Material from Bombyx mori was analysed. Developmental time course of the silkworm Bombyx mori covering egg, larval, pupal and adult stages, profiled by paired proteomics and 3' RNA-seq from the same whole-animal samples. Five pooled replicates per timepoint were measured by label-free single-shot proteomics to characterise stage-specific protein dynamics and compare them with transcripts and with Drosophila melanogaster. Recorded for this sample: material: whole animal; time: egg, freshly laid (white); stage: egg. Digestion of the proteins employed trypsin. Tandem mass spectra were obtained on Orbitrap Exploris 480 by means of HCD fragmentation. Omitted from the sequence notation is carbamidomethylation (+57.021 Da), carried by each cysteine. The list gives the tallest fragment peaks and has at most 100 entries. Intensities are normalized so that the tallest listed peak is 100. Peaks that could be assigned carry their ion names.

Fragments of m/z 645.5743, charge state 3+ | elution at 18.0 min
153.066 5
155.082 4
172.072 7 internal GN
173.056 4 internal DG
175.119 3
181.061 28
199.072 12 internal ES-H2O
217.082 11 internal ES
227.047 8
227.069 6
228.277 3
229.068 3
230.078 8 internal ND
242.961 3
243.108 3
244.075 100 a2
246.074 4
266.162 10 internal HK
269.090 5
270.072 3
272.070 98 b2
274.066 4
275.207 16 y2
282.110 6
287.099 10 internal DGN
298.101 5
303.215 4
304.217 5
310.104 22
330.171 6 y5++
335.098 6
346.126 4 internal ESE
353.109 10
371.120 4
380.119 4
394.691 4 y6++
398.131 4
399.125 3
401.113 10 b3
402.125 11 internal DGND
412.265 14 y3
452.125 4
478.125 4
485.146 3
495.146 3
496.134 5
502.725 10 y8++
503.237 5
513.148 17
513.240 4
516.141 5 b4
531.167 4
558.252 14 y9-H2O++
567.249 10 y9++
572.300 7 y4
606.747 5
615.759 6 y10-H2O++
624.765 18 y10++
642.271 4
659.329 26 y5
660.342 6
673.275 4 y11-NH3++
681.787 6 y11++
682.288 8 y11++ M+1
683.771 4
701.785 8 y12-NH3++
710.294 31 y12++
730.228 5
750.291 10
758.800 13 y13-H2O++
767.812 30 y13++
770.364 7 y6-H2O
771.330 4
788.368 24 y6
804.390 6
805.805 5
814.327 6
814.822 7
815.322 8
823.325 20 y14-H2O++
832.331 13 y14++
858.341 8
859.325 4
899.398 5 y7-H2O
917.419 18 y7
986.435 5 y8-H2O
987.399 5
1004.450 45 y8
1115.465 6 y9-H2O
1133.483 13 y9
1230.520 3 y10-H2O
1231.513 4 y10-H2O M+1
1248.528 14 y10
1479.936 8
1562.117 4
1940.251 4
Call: [Gln->pyro-Glu]-QCEDGNDESEESCHKK
Probability correct: 99%
PTMs: cyclisation to pyroglutamate on the N-terminus; Backbone bonds with an ion: 13 of 15; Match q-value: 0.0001; Precursor neutral mass: 1933.701 Da